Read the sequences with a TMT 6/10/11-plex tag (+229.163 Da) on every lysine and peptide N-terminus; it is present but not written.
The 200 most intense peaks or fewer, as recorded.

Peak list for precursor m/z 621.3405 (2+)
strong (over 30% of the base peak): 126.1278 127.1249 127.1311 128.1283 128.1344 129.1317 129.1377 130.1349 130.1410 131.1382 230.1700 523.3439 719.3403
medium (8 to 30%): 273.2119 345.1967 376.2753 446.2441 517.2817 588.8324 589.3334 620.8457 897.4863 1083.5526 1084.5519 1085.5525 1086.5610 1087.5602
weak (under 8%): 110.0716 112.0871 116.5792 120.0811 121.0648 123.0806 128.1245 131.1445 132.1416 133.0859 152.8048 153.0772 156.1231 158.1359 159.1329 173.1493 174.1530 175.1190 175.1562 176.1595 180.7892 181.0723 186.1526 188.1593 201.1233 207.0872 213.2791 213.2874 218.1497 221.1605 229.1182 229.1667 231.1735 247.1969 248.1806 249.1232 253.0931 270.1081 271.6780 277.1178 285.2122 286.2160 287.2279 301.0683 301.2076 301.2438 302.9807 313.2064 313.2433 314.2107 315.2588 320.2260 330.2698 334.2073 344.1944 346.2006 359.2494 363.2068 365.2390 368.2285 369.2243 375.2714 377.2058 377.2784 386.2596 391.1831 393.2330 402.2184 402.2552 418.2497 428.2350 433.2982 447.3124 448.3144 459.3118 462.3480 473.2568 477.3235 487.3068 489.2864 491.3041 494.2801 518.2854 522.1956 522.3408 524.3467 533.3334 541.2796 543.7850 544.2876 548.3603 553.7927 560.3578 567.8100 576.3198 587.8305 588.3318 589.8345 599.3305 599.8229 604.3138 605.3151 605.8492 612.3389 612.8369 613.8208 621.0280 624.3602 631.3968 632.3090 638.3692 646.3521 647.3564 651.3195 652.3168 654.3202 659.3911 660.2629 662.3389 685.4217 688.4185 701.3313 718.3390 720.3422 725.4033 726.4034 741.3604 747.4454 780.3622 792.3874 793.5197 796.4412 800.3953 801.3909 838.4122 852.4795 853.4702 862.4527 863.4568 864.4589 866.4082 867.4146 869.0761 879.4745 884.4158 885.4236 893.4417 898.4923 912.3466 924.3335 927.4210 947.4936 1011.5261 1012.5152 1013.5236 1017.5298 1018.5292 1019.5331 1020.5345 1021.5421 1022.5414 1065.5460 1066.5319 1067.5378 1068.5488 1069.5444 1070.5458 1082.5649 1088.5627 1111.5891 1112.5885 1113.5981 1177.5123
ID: DTASDFK
Reliability: almost certain
Modifications: only the fixed ones | Share of listed intensity explained: 69% | Source protein: Nebulin (NEB, F6U1P4) | Organism: Equus caballus | Order not fixed by the main ion series: none
Fragment annotation: 376.2753 is y1, 523.3439 is y2, 638.3692 is y3, 725.4033 is y4, 363.2068 is y4^2, 796.4412 is y5, 897.4863 is y6, 345.1967 is b1, 446.2441 is b2, 517.2817 is b3, 604.3138 is b4, 719.3403 is b5, 866.4082 is b6, 359.2494 is y1-NH3, 879.4745 is y6-H2O, 428.2350 is b2-H2O, 701.3313 is b5-H2O, 418.2497 is a2, 489.2864 is a3, 576.3198 is a4, 838.4122 is a6, 612.3389 is parent-H2O^2, 120.0811 is immonium F, 230.1700 is whole tag, 126.1278 is tag reporter, 127.1249 is tag reporter, 127.1311 is tag reporter, 128.1245 is tag reporter, 128.1283 is tag reporter, 128.1344 is tag reporter, 129.1317 is tag reporter, 129.1377 is tag reporter, 130.1349 is tag reporter, 130.1410 is tag reporter, 131.1382 is tag reporter, 131.1445 is tag reporter, 132.1416 is tag reporter+i, 231.1735 is whole tag+i, 346.2006 is b1+i, 377.2784 is y1+i, 518.2854 is b3+i, 524.3467 is y2+i, 605.3151 is b4+i, 612.8369 is parent-H2O^2+i, 720.3422 is b5+i, 726.4034 is y4+i, 867.4146 is b6+i, 898.4923 is y6+i

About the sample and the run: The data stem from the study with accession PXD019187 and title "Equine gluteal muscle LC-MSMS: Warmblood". Sample species: Equus caballus. Conditions of this sample: strain: Warmblood; material: gluteus medius muscle; mixed groups: myofibrillar myopathy and control horses in one TMT10 set; extract: RIPA buffer protein extract, tryptic peptides. Protein cleavage by trypsin. Spectra from Q Exactive HF.